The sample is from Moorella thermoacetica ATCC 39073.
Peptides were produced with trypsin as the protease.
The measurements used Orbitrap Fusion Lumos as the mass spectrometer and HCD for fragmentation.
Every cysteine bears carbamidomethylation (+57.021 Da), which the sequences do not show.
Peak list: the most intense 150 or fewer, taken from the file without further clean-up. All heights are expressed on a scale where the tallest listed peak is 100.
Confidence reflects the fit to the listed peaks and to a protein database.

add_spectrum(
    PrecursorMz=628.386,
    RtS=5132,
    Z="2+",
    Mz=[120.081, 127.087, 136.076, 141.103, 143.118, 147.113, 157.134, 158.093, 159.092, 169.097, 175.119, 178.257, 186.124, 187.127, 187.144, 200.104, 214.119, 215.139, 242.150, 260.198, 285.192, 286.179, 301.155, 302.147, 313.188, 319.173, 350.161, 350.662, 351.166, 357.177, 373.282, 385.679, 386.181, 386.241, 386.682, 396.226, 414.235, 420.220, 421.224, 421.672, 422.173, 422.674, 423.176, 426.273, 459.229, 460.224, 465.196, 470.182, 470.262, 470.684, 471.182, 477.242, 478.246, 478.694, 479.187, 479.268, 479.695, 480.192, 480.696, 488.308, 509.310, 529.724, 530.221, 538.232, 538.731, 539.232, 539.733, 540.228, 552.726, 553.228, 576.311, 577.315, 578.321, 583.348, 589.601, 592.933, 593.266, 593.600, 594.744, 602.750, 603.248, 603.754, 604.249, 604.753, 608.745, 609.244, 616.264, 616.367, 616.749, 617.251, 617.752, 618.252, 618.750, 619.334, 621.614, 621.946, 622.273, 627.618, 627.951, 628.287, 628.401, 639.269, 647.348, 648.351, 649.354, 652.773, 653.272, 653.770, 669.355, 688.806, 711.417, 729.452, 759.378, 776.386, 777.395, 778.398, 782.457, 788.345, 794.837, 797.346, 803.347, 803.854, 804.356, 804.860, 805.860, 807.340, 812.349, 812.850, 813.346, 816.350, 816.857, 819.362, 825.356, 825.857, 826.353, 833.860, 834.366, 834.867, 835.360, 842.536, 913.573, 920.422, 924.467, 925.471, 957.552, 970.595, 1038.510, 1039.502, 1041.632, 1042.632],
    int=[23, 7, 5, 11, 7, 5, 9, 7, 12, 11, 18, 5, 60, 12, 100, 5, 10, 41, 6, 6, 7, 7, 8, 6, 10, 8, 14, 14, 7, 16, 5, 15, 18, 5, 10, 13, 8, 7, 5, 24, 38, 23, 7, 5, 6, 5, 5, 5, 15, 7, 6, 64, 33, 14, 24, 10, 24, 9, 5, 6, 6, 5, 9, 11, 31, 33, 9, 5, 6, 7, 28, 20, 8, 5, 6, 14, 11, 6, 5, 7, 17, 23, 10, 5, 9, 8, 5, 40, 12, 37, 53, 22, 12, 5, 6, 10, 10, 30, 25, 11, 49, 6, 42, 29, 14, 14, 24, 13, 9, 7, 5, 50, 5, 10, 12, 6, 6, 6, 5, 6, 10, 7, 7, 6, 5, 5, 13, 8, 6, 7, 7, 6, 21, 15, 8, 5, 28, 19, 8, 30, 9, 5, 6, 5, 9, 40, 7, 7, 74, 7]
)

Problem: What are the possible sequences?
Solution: TLAGAIIGADIIK
Match confidence: confident, 99%
Runners-up: none

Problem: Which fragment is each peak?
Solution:
- a2, 187.144
- y11, 1041.632
- y7, 729.452
- b2, 215.139
- y10, 970.595
- y6, 616.367
- y8, 842.536
- int(IGAD), 357.177
- b5-H2O, 396.226
- int(LAGA), 313.188
- y9, 913.573
- b5, 414.235
- b3, 286.179
- y11 isotope, 1042.632
- y4, 488.308
- int(LAG), 242.150
- b6-H2O, 509.310
- y2, 260.198
- y1, 147.113
- int(AGA), 200.104
- y3, 373.282
- a5, 386.241

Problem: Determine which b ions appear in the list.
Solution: b2, b3 and b5.

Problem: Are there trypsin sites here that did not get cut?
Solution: None present.

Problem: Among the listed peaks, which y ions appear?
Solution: y1, y2, y3, y4, y6, y7, y8, y9, y10 and y11.

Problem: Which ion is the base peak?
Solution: mz=187.144; ion=a2; description=the first 2 residues (TL), charge 1+, minus CO